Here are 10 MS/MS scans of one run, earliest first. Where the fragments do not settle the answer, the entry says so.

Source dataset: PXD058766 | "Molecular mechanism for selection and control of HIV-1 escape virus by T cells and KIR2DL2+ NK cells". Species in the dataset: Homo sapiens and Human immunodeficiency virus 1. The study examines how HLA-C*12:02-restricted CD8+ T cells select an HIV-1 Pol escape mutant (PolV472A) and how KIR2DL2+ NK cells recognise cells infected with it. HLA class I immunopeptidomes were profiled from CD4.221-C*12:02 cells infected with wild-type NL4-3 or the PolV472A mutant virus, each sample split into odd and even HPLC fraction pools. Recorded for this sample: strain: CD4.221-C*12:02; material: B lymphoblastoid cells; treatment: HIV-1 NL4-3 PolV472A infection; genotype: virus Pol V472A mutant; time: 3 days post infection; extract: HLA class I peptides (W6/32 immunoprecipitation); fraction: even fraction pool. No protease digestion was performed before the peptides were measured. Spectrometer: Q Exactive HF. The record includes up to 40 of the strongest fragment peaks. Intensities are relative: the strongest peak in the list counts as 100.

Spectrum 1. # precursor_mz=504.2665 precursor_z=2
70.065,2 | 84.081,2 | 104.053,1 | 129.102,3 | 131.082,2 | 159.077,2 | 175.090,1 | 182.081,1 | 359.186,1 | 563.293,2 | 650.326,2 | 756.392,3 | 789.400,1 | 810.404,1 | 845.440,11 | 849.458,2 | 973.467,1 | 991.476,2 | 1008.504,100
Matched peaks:
Imm-K-17	84.081
a2	131.082
b2	159.077
y7	849.458
Putative IDs:
* SAAEARQKF - 45%
* SASLPGHPNK - 10%
Different peptides fit this precursor.
Probable co-eluting peptide: MARSPGRAY [z=2] - y1 182.081, b3 359.186, y5 563.293, y6 650.326, b7 756.392

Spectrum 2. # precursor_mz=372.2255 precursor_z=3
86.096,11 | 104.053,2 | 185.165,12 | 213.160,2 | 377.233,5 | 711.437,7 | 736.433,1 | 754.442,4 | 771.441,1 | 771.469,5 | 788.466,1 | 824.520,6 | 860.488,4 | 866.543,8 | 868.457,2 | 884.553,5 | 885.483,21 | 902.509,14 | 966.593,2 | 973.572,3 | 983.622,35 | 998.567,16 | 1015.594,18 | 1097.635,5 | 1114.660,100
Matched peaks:
Imm-L/I	86.096
Imm-M	104.053
a2	185.165
b2	213.160
y6-17	771.441
y6	788.466
y7-17	885.483
y7	902.509
y8-17	998.567
y8	1015.594
precursor	1114.660
Putative IDs:
* VINGRIRRM - 90%
Error: -0.6 ppm
Share of listed intensity explained: 69%
Cleavages seen: 3 of 8
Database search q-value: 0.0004
Protein match: Large proline-rich protein BAG6 (BAG6, P46379)
Residues: 894-902
Species: Homo sapiens
Residues whose order the peaks leave open: G4-M9

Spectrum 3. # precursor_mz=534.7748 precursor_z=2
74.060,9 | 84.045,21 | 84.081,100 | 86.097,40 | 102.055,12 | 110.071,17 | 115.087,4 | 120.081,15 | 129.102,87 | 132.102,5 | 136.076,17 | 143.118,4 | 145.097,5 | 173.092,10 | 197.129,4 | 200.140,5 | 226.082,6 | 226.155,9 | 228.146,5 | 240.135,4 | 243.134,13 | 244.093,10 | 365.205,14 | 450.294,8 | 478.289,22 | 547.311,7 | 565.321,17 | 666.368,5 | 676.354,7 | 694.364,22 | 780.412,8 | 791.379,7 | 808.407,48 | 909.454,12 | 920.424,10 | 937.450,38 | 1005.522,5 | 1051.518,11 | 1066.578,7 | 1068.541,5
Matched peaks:
Imm-E-18	84.045
Imm-L/I	86.097
Imm-E	102.055
Imm-H	110.071
y1	132.102
int. EN-18	226.082
b2	228.146
y2-18	243.134
int. EN	244.093
b3	365.205
a4	450.294
b4	478.289
b5-18	547.311
b5	565.321
a6	666.368
b6-18	676.354
b6	694.364
a7	780.412
b7-17	791.379
b7	808.407
a8	909.454
b8-17	920.424
b8	937.450
precursor	1068.541
Putative IDs:
* RAHLSENEL - 99%
Error: -0.9 ppm
Share of listed intensity explained: 55%
Cleavages seen: 7 of 8
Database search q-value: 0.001
Protein match: RNA-binding protein 10 (RBM10, P98175)
Residues: 793-801
Species: Homo sapiens
Residues whose order the peaks leave open: R1-A2

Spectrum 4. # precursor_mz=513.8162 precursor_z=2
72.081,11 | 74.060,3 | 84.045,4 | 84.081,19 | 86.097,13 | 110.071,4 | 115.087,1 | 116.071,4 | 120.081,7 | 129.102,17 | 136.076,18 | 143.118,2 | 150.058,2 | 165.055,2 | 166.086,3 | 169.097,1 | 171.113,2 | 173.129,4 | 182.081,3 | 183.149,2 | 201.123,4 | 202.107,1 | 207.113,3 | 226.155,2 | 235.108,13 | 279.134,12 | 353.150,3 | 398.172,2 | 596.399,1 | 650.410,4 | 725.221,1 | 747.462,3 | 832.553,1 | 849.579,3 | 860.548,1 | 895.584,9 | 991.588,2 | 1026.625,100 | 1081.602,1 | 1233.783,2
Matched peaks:
Imm-V	72.081
Imm-L/I	86.097
a2	143.118
y1	150.058
b2	171.113
b5	596.399
b6-17	650.410
b7-17	747.462
b8-17	860.548
precursor	1026.625
Putative IDs:
* AVRIRAPIM - 90%
Error: +1.0 ppm
Share of listed intensity explained: 48%
Cleavages seen: 3 of 8
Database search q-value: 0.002
Protein match: Nuclear pore membrane glycoprotein 210 (NUP210, Q8TEM1)
Residues: 1169-1177
Species: Homo sapiens
Residues whose order the peaks leave open: A1-V2, R3-R5, A6-I8

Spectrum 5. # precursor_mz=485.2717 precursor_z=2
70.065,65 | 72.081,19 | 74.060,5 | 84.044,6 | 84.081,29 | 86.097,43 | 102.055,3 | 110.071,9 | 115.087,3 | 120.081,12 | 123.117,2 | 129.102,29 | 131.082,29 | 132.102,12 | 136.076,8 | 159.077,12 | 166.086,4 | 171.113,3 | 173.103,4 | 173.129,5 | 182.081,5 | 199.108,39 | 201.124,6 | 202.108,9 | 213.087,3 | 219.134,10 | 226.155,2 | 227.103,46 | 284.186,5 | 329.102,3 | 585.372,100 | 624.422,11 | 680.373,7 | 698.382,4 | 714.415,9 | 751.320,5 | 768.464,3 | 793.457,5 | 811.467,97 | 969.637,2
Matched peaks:
Imm-P	70.065
Imm-V	72.081
Imm-T	74.060
Imm-E-18	84.044
Imm-L/I	86.097
Imm-E	102.055
a2	131.082
y1	132.102
b2	159.077
int. VT-28	173.129
int. PE-28	199.108
int. VT	201.124
int. PE	227.103
y5-18^2	284.186
y5	585.372
int. PEPRVT	680.373
y6	714.415
y7-18	793.457
y7	811.467
Putative IDs:
* SAPEPRVTL - 90%
Error: -0.3 ppm
Share of listed intensity explained: 76%
Cleavages seen: 4 of 8
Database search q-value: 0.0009
Protein match: Coiled-coil and C2 domain-containing protein 1A (CC2D1A, Q6P1N0)
Residues: 220-228
Species: Homo sapiens
Residues whose order the peaks leave open: S1-A2, P5-T8

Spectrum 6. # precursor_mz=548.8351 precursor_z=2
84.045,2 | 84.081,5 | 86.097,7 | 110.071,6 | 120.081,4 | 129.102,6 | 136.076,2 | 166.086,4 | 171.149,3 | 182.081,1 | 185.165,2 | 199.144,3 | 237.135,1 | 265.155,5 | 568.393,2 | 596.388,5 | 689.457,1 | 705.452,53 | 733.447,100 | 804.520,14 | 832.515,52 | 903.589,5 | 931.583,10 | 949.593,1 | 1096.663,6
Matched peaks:
Imm-L/I	86.097
Imm-H	110.071
Imm-F	120.081
y1	166.086
int. VV-28	171.149
a2	185.165
int. VV	199.144
int. HV	237.135
y2	265.155
a5	568.393
b5	596.388
a6	705.452
b6	733.447
a7	804.520
b7	832.515
a8	903.589
b8	931.583
precursor	1096.663
Putative IDs:
* VIRNLHVVF - 99%
Error: +0.3 ppm
Share of listed intensity explained: 94%
Cleavages seen: 4 of 8
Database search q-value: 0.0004
Protein match: Cytoplasmic dynein 1 heavy chain 1 (DYNC1H1, Q14204)
Residues: 3058-3066
Species: Homo sapiens
Residues whose order the peaks leave open: V1-L5

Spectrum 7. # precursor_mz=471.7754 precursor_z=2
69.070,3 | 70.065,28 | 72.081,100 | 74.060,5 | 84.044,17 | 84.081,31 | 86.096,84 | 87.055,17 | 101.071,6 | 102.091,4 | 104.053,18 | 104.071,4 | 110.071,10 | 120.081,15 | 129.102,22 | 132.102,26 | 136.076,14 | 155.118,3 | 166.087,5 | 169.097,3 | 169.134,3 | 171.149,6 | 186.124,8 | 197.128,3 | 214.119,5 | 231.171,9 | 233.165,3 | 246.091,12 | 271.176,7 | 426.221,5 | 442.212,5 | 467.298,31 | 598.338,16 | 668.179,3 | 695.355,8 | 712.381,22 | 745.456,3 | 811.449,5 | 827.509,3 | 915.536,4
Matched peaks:
Imm-P	70.065
Imm-V	72.081
Imm-K-17	84.081
Imm-L/I	86.096
Imm-N	87.055
Imm-M	104.053
y1	132.102
int. AP	169.097
int. PV-28	169.134
int. NV-28	186.124
int. PV	197.128
int. NV	214.119
y2	231.171
int. MN	246.091
b3	271.176
int. PVMN	442.212
b5	467.298
b6	598.338
b7-17	695.355
b7	712.381
b8	811.449
Putative IDs:
* KAAPVMNVI - 99%
Error: -0.6 ppm
Share of listed intensity explained: 76%
Cleavages seen: 5 of 8
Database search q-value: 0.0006
Protein match: Gamma-tubulin complex component 6 (TUBGCP6, Q96RT7)
Residues: 1729-1737
Species: Homo sapiens
Residues whose order the peaks leave open: K1-A3, P4-V5

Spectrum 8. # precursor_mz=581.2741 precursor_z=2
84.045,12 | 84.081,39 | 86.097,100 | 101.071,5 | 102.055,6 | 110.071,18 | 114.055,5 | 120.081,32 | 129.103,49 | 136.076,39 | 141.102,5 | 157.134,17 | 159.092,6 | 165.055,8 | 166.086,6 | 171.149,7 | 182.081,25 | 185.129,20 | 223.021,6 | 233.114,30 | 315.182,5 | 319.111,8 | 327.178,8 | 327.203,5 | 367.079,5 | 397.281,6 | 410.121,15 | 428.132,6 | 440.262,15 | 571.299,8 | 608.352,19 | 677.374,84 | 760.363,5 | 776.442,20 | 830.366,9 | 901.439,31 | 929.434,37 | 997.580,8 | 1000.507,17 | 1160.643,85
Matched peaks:
Imm-K-17	84.081
Imm-L/I	86.097
Imm-Y	136.076
a2	157.134
Imm-W	159.092
y1	182.081
b2	185.129
y5	760.363
Putative IDs:
* IACNWKTYY - 90%
Error: +1.0 ppm
Share of listed intensity explained: 30%
Cleavages seen: 3 of 8
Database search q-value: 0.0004
Protein match: DDB1- and CUL4-associated factor 1 (DCAF1, Q9Y4B6)
Residues: 606-614
Species: Homo sapiens
Residues whose order the peaks leave open: I1-A2, C3-N4, W5-Y8

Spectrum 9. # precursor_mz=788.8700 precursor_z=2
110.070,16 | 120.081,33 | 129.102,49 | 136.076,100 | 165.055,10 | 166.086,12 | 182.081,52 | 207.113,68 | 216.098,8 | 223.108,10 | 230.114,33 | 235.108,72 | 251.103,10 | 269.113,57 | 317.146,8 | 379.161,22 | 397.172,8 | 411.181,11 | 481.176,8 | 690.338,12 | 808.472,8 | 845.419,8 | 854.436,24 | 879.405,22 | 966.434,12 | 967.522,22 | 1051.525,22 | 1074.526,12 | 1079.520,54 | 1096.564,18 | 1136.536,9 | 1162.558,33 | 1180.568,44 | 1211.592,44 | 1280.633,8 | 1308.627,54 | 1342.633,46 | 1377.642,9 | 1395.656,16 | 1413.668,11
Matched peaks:
Imm-Y	136.076
y1	182.081
a2	207.113
int. QS	216.098
int. TQ	230.114
b2	235.108
y2-18	251.103
y2	269.113
int. TQS	317.146
y3-18	379.161
y3	397.172
b4	481.176
y7	854.436
b7	879.405
b8	966.434
y8	967.522
a9	1051.525
b9	1079.520
y9	1096.564
b10-18	1162.558
b10	1180.568
y10	1211.592
a11	1280.633
b11	1308.627
y11	1342.633
b12-18	1377.642
b12	1395.656
y12	1413.668
Putative IDs:
* YAMDELRSLTQSY - 99%
Error: +1.0 ppm
Share of listed intensity explained: 82%
Cleavages seen: 12 of 12
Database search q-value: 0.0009
Protein match: Nuclear pore complex protein Nup98-Nup96 (NUP98, P52948)
Residues: 1796-1808
Species: Homo sapiens
Residues whose order the peaks leave open: none

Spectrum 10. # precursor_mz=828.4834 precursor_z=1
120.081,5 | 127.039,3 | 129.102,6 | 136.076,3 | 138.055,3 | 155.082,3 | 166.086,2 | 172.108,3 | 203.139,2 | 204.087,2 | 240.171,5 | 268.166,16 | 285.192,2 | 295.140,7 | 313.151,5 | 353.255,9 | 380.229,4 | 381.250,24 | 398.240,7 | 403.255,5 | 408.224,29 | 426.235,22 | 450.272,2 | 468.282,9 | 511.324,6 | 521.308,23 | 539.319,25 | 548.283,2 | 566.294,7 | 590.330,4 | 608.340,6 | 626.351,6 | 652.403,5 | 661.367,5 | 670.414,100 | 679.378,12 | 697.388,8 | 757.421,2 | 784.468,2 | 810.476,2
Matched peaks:
int. PG	155.082
y2	203.139
int. PGI	268.166
b4-18	295.140
b4	313.151
int. PGII	381.250
a5	398.240
y4	403.255
b5-18	408.224
b5	426.235
int. PGIIS	468.282
a6	511.324
b6-18	521.308
b6	539.319
b7-18	608.340
b7	626.351
y7-18	652.403
y7	670.414
b8-18	679.378
b8	697.388
precursor-18	810.476
Putative IDs:
* SAPGIISAL - 99%
Error: +1.0 ppm
Share of listed intensity explained: 82%
Cleavages seen: 6 of 8
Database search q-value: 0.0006
Protein match: Coiled-coil domain-containing protein 14 (CCDC14, Q49A88)
Residues: 745-753
Species: Homo sapiens
Residues whose order the peaks leave open: S1-A2, P3-G4